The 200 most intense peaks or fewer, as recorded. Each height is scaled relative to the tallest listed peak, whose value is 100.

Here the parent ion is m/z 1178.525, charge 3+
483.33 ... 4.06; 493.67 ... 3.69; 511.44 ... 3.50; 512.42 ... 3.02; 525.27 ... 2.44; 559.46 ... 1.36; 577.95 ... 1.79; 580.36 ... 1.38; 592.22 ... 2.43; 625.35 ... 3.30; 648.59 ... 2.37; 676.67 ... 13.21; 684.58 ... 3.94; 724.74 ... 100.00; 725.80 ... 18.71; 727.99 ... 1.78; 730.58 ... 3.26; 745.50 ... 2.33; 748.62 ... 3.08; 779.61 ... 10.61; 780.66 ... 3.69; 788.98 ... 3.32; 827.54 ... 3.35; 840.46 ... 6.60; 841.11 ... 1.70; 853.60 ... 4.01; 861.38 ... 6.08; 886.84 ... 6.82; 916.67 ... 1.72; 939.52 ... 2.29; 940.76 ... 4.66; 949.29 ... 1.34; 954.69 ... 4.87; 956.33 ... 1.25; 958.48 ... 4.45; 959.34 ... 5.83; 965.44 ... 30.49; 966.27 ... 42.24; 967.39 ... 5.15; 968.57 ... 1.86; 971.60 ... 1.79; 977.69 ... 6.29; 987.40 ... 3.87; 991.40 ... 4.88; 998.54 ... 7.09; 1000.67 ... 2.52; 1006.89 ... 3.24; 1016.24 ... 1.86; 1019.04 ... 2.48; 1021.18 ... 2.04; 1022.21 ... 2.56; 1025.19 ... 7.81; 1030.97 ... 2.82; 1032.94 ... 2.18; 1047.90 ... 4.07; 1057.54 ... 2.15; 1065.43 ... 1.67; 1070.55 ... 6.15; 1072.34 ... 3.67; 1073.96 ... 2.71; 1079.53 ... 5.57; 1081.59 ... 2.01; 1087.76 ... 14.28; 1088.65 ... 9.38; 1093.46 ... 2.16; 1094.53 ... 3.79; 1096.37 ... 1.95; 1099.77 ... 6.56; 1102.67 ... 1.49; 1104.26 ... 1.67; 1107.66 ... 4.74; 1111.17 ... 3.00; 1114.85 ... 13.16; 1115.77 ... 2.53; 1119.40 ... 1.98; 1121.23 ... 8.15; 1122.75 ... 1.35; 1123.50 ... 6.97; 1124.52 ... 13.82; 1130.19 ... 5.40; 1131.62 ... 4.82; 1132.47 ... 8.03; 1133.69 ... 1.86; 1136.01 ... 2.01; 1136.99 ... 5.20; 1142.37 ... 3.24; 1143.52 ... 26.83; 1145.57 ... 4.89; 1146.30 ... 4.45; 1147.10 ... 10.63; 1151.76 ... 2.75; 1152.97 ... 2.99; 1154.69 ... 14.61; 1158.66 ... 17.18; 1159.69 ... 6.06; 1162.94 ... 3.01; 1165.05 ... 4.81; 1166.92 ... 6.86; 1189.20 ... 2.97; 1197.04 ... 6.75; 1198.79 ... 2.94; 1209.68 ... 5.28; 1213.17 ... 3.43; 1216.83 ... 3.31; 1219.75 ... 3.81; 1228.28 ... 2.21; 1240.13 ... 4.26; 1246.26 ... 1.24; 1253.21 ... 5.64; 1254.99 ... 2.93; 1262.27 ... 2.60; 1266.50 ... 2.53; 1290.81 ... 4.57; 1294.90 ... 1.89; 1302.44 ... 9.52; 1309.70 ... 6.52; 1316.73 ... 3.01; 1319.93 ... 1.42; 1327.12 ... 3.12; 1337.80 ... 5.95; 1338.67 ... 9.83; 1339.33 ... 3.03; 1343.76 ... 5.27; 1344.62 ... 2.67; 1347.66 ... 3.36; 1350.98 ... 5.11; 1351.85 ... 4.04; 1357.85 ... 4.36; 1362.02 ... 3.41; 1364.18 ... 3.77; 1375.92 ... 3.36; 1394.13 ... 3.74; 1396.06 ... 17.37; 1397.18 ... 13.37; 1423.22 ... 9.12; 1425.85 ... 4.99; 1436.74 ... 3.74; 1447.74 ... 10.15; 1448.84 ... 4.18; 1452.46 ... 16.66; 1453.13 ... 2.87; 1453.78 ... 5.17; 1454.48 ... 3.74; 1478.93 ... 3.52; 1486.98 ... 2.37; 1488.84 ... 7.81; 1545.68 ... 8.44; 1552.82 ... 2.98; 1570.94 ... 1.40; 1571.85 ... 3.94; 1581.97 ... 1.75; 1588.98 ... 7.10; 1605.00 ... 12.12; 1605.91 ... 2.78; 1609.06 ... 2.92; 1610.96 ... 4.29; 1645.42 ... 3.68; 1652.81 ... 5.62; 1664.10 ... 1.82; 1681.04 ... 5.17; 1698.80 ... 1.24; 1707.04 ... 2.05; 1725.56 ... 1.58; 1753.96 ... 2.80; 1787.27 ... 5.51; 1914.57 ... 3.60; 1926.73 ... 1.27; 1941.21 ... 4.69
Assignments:
ion	m/z
y13++	724.74
y7	840.46
y17++	965.44
b26-H2O++	1338.67
y13	1447.74
y13 isotope	1448.84
Possible sequences:
- ASASEDAIDEDDAADQPQEQPPADNISLEHQAR (confidence 75%)
Precursor neutral mass: 3532.553 Da

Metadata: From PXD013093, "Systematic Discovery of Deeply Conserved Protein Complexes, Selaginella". Organism(s): Selaginella moellendorffii. Sample conditions: run type: fraction series; material: green tissue; extract: native protein extract, size exclusion chromatography; fraction: SEC fraction 03. Proteins were cut into peptides with trypsin. Mass spectrometer: Orbitrap Fusion Lumos. Fragment m/z values are accurate only to about 0.5.